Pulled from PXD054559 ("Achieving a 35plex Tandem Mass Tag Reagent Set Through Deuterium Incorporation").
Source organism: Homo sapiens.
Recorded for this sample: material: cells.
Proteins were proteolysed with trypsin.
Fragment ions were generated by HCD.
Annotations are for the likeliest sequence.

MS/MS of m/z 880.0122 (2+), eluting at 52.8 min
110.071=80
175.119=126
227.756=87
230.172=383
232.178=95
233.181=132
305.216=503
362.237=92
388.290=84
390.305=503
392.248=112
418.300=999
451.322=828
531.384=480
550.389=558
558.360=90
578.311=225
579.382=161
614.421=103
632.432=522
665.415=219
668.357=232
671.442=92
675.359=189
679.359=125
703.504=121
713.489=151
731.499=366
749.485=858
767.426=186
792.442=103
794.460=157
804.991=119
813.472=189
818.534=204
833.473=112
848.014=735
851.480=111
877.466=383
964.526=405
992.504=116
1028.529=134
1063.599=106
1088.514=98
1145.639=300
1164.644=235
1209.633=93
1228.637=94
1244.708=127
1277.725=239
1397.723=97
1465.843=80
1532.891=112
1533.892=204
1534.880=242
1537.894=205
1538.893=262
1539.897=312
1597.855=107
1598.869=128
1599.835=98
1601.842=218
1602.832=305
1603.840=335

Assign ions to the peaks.
mz,ion
451.322,y(1)
550.389,y(2)
665.415,y(3)
794.460,y(4)
1028.529,y(6)
1228.637,y(8)
418.300,b(1)
531.384,b(2)
632.432,b(3)
731.499,b(4)
818.534,b(5)
1209.633,b(8)
964.526,y(6)-CH4SO
1063.599,y(7)-CH4SO
1164.644,y(8)-CH4SO
1277.725,y(9)-CH4SO
614.421,b(3)-H2O
713.489,b(4)-H2O
1145.639,b(8)-CH4SO
1244.708,b(9)-CH4SO
390.305,a(1)
703.504,a(4)
848.014,p-CH4SO(2+)
305.216,whole tag

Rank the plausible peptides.
(tmtpro)-IITVSM(ox)EDVK(tmtpro) [firm]